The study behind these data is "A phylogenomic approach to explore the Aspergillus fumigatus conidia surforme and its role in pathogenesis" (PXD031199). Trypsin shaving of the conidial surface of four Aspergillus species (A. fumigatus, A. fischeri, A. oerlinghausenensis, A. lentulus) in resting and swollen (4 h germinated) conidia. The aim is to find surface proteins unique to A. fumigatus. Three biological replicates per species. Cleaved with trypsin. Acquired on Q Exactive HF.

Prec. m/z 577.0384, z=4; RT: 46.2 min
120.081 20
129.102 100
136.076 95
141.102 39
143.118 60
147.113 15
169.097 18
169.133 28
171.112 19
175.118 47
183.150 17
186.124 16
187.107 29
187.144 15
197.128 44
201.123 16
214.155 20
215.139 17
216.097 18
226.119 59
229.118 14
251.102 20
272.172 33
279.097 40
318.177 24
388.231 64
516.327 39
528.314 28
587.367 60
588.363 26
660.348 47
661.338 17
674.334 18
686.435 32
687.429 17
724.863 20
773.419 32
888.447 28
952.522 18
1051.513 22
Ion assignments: 175.118 = y(1) +R | 388.231 = y(4) +AAA | 516.327 = y(5) +K | 587.367 = y(6) +A | 686.435 = y(7) +V | 952.522 = y(9) +HE | 318.177 = y(9)^3+ | 674.334 = y(12)^2+ +HEE | 724.863 = y(13)^2+ +T | 169.097 = b(2) +AP | 141.102 = a(2)
Proposed sequence: APQLTSQMTHEEHEVAKAAAR
Assignment confidence: 0.90
Could also be: n/a
Modified residues: none
Formula: C96H157N31O33S
Precursor error: -1.6 ppm
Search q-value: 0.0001
Observed mass: 2304.124 Da
Termini: one end was not made by the enzyme
Residues whose order the peaks leave open: A1-P2, Q3-M8, H10-E12, H13-E14